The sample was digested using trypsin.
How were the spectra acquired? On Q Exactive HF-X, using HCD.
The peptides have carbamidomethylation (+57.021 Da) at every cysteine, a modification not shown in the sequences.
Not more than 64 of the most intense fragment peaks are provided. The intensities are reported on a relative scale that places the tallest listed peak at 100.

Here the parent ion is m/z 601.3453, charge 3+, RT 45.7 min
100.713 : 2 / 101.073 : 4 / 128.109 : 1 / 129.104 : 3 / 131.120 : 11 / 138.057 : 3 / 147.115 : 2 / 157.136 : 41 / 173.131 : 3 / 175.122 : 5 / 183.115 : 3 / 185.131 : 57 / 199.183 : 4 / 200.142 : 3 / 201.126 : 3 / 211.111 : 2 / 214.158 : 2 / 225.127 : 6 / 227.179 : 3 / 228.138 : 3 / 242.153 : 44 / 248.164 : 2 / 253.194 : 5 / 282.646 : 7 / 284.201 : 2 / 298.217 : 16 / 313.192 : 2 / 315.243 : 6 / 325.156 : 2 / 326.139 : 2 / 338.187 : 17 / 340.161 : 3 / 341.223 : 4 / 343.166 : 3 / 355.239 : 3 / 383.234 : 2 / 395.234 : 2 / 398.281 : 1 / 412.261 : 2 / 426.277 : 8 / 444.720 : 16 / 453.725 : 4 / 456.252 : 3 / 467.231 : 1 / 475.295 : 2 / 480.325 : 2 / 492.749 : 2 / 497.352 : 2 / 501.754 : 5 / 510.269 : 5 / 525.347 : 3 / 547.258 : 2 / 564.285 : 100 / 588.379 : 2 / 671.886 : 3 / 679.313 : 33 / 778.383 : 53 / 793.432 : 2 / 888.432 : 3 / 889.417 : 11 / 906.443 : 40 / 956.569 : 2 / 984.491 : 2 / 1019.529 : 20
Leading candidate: VTEEKLNSEALITNLK (90%)
Calculated monoisotopic mass: 1800.9833 Da
Precursor mass error: +17.1 ppm
Explained intensity: 2%
Bond coverage: 4 of 15
Protein match: phosphoenolpyruvate--glycerone phosphotransferase (dhaL, A0A1D2KTQ8)
Residues: 93-108
Taxon: Brochothrix thermosphacta
Measured neutral mass: 1801.014 Da
Annotation:
y1: 147.115
a2: 173.131
b2-H2O: 183.115
b2: 201.126
y4: 475.295
y5: 588.379